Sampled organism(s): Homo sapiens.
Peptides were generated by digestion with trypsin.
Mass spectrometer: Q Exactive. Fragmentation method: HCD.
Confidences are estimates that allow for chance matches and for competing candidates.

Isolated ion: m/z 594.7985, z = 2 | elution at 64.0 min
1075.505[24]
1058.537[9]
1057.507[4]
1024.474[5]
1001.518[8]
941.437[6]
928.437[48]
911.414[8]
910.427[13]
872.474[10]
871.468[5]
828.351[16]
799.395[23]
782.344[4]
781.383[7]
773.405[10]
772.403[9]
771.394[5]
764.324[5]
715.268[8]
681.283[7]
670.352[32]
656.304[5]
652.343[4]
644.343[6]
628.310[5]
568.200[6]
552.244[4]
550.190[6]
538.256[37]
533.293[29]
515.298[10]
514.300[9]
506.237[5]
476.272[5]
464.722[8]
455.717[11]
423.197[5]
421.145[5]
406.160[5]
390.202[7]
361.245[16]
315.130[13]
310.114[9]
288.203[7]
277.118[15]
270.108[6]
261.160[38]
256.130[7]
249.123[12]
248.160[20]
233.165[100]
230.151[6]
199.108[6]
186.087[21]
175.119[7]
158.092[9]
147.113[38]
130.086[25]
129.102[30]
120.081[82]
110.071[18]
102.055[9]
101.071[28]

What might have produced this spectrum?
1) IFEEHGDLTK - 99%

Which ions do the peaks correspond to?
102.06 = E immonium | 110.07 = H immonium | 120.08 = F immonium | 129.10 = y1-H2O | 130.09 = y1-NH3 | 147.11 = y1 | 230.15 = y2-H2O | 233.17 = a2 | 248.16 = y2 | 249.12 = FE-CO internal | 261.16 = b2 | 277.12 = FE internal | 310.11 = HGD internal | 361.25 = y3 | 390.20 = b3 | 406.16 = FEE internal | 423.20 = HGDL internal | 455.72 = y8-H2O^2+ | 464.72 = y8^2+ | 476.27 = y4 | 533.29 = y5 | 538.26 = y9^2+ | 628.31 = a5 | 652.34 = y6-H2O | 656.30 = b5 | 670.35 = y6 | 781.38 = y7-H2O | 799.40 = y7 | 828.35 = b7 | 910.43 = y8-H2O | 911.41 = y8-NH3 | 928.44 = y8 | 941.44 = b8 | 1024.47 = b9-H2O | 1075.51 = y9

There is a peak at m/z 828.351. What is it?
You are looking at b7 at m/z 828.351, which corresponds to the first 7 residues (IFEEHGD), charge 1+.

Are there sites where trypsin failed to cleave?
The peptide contains none.

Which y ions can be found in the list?
y1, y2, y3, y4, y5, y6, y7, y8 and y9.